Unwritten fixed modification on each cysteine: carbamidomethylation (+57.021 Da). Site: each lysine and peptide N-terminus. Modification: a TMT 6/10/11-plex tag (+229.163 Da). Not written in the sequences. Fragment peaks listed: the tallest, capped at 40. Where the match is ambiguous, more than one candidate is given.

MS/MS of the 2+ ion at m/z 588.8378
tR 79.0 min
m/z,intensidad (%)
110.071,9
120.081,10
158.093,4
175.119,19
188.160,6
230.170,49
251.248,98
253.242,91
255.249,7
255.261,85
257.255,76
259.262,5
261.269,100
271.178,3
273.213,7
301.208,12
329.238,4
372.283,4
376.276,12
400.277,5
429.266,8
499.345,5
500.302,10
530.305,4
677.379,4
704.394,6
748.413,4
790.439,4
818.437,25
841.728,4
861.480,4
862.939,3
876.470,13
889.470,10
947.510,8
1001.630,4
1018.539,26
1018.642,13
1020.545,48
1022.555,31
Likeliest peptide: AQAFGNAIR (99%)
PTMs: only the fixed ones; Precursor error: -0.3 ppm; Cleavages seen: 8 of 8; Protein: Intraflagellar transport protein 140 (MGAL_10B061894, A0A8B6CC91); Species: Mytilus galloprovincialis; Observed mass: 1175.661 Da; Order taken from the database: none
What each peak is: 120.081 is imm F | 158.093 is y1-NH3 | 175.119 is y1 | 230.170 is whole tag | 271.178 is y2-NH3 | 273.213 is a1 | 301.208 is b1 | 429.266 is b2 | 500.302 is b3 | 530.305 is y5 | 677.379 is y6 | 704.394 is b5 | 748.413 is y7 | 790.439 is a6 | 818.437 is b6 | 861.480 is a7 | 876.470 is y8 | 889.470 is b7

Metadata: Biological source: Mytilus galloprovincialis. Experimental condition: run type: fraction series; material: gills; mixed conditions: control, solvent control (acetone) and TDCPP 10 µg/L at 7 and 28 days; extract: high pH reversed-phase peptide fraction; fraction: fraction 6. Proteins were digested with trypsin. The spectra were recorded on LTQ Orbitrap Elite.